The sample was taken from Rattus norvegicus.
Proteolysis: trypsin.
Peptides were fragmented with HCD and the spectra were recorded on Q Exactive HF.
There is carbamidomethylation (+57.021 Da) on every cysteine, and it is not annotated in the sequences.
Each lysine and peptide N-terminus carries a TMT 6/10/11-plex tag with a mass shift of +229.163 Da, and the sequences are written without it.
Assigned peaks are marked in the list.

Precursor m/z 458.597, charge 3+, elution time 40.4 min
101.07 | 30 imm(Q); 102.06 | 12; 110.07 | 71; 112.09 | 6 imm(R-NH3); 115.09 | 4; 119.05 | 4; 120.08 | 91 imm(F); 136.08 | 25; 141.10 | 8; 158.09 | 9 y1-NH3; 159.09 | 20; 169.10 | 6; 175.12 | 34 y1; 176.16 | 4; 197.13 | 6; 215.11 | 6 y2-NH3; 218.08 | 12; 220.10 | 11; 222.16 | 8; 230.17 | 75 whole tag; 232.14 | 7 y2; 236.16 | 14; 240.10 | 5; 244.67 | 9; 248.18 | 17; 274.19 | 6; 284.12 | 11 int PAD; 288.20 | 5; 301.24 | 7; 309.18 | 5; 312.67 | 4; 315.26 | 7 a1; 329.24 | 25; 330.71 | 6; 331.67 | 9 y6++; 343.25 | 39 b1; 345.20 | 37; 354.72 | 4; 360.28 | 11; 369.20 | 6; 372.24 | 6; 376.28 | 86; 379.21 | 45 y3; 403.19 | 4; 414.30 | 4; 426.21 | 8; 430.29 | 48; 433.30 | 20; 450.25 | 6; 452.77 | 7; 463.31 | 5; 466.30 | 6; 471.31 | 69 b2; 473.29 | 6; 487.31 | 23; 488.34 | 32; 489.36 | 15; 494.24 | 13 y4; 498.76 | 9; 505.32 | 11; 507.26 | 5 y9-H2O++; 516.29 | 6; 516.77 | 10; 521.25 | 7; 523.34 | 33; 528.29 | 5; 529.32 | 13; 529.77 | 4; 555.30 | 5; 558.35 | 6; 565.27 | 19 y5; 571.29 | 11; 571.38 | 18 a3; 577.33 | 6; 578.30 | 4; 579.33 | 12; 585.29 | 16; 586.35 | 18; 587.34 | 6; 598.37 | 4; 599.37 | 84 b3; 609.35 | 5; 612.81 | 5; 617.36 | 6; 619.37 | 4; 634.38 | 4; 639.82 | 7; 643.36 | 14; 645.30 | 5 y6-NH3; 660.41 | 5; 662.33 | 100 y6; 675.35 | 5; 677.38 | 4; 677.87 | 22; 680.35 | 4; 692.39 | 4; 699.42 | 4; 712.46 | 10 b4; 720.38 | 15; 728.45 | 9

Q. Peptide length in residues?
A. It contains 10 residues.

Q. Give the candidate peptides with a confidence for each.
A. LQQLPADFGR - 0.99

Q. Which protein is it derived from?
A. Leucine-rich repeat-containing protein 59 (Lrrc59, Q5RJR8), residues 74 to 83.

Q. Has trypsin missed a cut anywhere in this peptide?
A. No missed sites.